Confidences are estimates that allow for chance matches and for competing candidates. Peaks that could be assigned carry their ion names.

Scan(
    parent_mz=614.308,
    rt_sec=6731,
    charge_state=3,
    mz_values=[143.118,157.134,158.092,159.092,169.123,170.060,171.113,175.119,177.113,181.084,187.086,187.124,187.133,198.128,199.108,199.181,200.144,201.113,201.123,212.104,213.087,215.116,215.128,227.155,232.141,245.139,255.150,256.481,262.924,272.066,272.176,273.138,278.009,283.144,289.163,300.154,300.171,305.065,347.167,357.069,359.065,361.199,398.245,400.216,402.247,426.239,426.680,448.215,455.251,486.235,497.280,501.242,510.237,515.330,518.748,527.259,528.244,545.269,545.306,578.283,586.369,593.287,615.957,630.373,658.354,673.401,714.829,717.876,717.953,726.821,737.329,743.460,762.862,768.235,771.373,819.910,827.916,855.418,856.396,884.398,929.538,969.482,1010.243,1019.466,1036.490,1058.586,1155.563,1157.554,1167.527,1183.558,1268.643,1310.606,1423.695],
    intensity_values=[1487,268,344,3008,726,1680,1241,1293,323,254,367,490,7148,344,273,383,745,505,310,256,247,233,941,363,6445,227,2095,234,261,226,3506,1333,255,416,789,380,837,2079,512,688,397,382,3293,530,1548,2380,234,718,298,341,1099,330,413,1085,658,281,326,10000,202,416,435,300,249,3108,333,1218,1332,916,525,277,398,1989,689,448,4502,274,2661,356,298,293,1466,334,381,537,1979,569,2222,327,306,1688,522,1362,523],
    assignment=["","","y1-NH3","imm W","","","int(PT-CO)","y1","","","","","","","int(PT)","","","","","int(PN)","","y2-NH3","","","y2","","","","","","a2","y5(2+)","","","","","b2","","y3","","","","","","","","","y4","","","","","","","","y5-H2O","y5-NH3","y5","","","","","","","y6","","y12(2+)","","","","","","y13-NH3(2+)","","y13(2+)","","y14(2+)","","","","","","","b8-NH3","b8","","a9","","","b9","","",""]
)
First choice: WLLNEFPNFIPTDGR with a sodium ion in place of a proton (+21.982 Da); the site is not settled
Chance of being right: 90%
Next best: nothing close
Protein: Contactin-2 (Cntn2, Q61330)
Species: Mus musculus

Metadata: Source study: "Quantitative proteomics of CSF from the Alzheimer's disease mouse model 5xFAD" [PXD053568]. The origin of the sample is Mus musculus. Recorded for this sample: material: cerebrospinal fluid. Peptides were generated by digestion with trypsin. Fragmentation was carried out by HCD, with Q Exactive HF as the instrument.